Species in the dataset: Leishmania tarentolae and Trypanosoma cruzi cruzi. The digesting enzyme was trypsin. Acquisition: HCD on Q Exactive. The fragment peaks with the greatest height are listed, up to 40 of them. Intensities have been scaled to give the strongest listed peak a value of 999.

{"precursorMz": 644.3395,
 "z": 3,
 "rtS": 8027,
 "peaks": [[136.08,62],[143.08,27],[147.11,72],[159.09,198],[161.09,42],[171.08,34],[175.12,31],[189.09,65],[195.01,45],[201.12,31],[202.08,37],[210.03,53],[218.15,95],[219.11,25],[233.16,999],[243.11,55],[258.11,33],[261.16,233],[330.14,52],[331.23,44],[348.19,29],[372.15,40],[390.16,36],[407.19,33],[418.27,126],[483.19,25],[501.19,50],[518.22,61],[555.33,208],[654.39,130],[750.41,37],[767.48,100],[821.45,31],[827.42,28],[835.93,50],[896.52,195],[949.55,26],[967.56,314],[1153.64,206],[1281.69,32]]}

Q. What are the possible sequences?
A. FLSTSNQWAELVHSLAK
Estimated probability: 0.99
Competing matches: -

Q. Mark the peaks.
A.
y1 147.11
W immonium 159.09
int ST-CO 161.09
int ST-H2O 171.08
int ST 189.09
y2-NH3 201.12
int SN 202.08
y2 218.15
a2 233.16
int NQ 243.11
b2 261.16
int SNQ 330.14
y3 331.23
b3 348.19
int STSN 390.16
y4 418.27
y5 555.33
y6 654.39
y7 767.48
y15-NH3²⁺ 827.42
y15²⁺ 835.93
y8 896.52
y9-H2O 949.55
y9 967.56
y10 1153.64
y11 1281.69

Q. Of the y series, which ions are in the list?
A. y1, y2, y3, y4, y5, y6, y7, y8, y9, y10, y11 and y15.

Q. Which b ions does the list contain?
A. b2 and b3.

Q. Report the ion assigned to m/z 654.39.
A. You are looking at y6 at m/z 654.39, which corresponds to the last 6 residues (VHSLAK), charge 1+.